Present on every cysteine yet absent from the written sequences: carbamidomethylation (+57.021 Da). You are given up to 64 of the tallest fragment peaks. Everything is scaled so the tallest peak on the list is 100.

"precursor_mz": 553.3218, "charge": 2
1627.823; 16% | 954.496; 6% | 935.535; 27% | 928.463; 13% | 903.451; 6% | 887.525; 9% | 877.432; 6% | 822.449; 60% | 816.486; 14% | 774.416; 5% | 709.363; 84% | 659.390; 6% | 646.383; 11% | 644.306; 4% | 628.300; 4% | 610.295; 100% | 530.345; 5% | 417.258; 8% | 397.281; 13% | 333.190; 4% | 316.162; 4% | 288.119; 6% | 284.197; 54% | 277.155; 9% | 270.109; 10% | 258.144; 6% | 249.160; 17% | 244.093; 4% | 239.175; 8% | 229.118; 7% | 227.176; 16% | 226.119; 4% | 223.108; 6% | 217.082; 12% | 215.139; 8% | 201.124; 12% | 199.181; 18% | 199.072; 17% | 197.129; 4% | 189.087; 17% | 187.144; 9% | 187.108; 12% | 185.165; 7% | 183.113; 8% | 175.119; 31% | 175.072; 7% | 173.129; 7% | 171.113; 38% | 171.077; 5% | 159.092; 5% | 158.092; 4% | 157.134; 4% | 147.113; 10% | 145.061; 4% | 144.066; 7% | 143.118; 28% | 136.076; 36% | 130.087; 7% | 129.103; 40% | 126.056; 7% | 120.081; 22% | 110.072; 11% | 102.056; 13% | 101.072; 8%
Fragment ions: y1 +R = 175.119; y3 +GT = 333.190; y6 +GGY = 610.295; y7 +V = 709.363; y8 +L = 822.449; y9 +I = 935.535; b2 +AV = 171.113; b3 +I = 284.197; b4 +L = 397.281; y1-NH3 = 158.092; y3-NH3 = 316.162; a2 = 143.118; int. IL-CO = 199.181; int. IL = 227.176; immonium Y = 136.076
Assignment: AVILVGGYGTR
Confidence: almost certain, 99%
Modified residues: none | Calculated mass: 1104.6291 Da | Backbone bonds with an ion: 6 of 10 | Protein's organism: Trypanosoma brucei

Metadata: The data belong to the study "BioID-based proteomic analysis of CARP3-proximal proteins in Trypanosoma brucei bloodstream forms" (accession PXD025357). Biological source: Trypanosoma brucei. Conditions of this sample: material: cells; time: bloodstream form. Protease: trypsin. These spectra were measured on Q Exactive. Processing: isotope clusters collapsed and converted to charge 1; other peaks left as measured.